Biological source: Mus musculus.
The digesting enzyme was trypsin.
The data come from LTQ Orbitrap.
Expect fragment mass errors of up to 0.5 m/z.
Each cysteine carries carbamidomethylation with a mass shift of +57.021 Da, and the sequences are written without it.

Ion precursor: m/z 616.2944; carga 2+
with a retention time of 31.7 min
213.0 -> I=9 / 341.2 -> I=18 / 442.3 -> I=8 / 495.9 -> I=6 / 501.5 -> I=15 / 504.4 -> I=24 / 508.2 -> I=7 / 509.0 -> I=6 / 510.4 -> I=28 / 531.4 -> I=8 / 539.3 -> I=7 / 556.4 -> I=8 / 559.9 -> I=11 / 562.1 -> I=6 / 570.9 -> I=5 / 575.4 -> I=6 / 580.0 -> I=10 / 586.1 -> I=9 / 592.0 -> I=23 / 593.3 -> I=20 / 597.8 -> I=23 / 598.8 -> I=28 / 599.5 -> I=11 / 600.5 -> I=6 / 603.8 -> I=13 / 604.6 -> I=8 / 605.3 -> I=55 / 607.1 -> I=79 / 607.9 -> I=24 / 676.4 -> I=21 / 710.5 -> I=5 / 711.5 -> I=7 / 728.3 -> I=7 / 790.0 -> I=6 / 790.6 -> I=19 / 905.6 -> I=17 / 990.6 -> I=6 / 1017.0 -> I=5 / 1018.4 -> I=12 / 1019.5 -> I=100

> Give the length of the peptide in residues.
Number of residues: 10.

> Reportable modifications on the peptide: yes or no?
Yes. To report: a heavy SILAC label on R10.

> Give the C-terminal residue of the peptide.
Arginine, i.e. R.

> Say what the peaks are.
213.0 is b2; 341.2 is y2; 442.3 is b4; 501.5 is y8-H2O^2; 504.4 is y3; 510.4 is y8^2; 539.3 is b5-NH3; 556.4 is b5; 559.9 is y9^2; 599.5 is a6; 605.3 is y4; 607.1 is parent-H2O^2; 676.4 is y5; 710.5 is b7-H2O; 711.5 is b7-NH3; 728.3 is b7; 790.6 is y6; 905.6 is y7; 1019.5 is y8

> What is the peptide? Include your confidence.
IVNDNATYCR(+6.02)
Estimated probability: 0.99

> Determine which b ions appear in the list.
b2, b4, b5 and b7.

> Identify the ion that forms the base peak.
mz=1019.5; ion=y8; description=the last 8 residues (NDNATYCR), charge 1+

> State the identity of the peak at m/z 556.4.
What appears at m/z 556.4 is b5, namely the first 5 residues (IVNDN), charge 1+.

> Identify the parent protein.
Nucleolar protein 56 (Nop56, Q9D6Z1), residues 203 to 212.